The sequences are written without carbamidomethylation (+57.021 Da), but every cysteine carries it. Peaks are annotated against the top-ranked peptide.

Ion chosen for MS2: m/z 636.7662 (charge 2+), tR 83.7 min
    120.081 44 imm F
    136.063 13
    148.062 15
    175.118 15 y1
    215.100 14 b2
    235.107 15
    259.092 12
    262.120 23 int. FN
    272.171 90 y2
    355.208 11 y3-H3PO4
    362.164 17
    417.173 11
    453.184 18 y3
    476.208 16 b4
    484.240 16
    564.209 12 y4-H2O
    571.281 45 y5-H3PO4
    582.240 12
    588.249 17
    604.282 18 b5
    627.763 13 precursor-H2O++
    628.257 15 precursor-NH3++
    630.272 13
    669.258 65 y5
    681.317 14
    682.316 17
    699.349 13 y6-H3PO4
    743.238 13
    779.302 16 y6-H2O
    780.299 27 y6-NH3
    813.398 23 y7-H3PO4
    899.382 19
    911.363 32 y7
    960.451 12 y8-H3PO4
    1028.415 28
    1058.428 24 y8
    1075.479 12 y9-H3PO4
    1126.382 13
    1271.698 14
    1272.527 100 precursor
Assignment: VDFNQSET[+79.9663]PR
Confidence in the match: 99%
Other possibilities: nothing close
Chemical formula: C50H78N15O22P | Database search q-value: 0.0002 | Observed mass: 1271.518 Da

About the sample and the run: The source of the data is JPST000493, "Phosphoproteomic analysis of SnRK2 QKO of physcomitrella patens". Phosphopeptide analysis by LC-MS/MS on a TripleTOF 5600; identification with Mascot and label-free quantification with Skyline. Sample conditions: organism: Physcomitrella patens. The sample was digested using trypsin. Mass spectrometer used: TripleTOF 5600.